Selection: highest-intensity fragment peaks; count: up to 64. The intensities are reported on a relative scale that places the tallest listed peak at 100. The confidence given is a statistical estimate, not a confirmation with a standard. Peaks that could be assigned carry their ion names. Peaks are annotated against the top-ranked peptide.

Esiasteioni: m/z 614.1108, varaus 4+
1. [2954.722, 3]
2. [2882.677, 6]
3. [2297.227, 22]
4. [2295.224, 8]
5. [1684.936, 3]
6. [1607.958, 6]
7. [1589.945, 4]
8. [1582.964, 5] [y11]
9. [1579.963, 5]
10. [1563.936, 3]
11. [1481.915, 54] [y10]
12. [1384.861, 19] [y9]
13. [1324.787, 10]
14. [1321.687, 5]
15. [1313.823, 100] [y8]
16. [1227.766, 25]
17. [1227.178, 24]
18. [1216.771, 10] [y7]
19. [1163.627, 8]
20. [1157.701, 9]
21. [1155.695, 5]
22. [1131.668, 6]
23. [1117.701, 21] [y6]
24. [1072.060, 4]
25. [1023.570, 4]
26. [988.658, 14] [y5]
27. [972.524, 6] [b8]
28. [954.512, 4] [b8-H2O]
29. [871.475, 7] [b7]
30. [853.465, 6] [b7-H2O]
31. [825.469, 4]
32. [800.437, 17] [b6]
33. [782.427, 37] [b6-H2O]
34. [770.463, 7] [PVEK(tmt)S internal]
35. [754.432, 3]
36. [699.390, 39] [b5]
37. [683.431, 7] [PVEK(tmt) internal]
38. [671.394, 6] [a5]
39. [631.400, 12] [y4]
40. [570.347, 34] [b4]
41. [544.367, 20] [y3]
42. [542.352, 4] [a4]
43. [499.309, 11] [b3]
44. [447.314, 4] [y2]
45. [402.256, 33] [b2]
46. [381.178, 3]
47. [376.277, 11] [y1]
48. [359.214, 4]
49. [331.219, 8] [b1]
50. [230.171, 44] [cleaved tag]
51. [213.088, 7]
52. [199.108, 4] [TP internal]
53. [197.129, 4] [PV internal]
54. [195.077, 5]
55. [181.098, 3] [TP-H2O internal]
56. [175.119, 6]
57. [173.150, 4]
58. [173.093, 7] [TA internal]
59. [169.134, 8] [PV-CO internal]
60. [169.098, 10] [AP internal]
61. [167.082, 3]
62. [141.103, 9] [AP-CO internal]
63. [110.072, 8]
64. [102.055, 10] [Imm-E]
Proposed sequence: (tmt)-TAPAETATPAPVEK(tmt)SPAK(tmt) [high]
Modified residues: a TMT 6/10/11-plex tag on the N-terminus, a TMT 6/10/11-plex tag on K14 and a TMT 6/10/11-plex tag on K18; Matched intensity: 74%; Bonds covered: 17 of 17; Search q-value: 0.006; Protein: Histone H1.5 (H1-5, P16401); Location: 4-21; Measured neutral mass: 2452.414 Da; Specificity: one end was not made by the enzyme

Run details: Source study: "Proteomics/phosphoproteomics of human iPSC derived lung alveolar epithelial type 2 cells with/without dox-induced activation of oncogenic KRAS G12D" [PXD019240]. Species: Homo sapiens. Recorded for this sample: strain: iPSC line with NKX2-1 GFP and SFTPC tdTomato reporters; material: iPSC-derived alveolar epithelial type 2 cells; genotype: doxycycline-inducible KRAS G12D in AAVS1; extract: whole proteome; tmt mix: doxycycline vs vehicle. Protein digestion was performed with trypsin. Instrument = Q Exactive HF-X. Charge deconvolution was applied to those fragments whose charge was readable.